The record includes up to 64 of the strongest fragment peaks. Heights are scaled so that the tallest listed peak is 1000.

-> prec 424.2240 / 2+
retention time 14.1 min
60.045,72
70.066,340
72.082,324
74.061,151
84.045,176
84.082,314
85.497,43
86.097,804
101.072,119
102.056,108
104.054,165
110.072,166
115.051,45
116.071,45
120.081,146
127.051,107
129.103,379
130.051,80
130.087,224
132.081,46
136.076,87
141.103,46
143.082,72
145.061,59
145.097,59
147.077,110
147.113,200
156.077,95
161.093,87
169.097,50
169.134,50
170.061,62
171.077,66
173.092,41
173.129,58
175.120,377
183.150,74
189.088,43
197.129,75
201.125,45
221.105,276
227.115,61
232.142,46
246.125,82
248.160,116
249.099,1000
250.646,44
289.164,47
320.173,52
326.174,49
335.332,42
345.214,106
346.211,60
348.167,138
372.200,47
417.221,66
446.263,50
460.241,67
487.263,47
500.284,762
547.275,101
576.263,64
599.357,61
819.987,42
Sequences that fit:
1) [Gln->pyro-Glu]-QHVPIDR | 0.75
2) something else | 0.25
Precursor neutral mass: 846.433 Da
Labelled peaks: [(249.099, "b2"), (86.097, "imm(L/I)"), (500.284, "y4"), (175.120, "y1"), (70.066, "imm(P)"), (72.082, "imm(V)"), (221.105, "a2"), (84.045, "a1"), (110.072, "imm(H)"), (348.167, "b3"), (101.072, "imm(Q)"), (197.129, "internal VP"), (599.357, "y5"), (320.173, "a3"), (169.134, "internal VP-28"), (326.174, "internal PID"), (250.646, "y4^2")]

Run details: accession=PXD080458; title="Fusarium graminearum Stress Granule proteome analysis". The sample is from Fusarium graminearum. Experimental condition: extract: stress granule-enriched fraction. The proteins underwent trypsin digestion. The mass spectrometer was Q Exactive.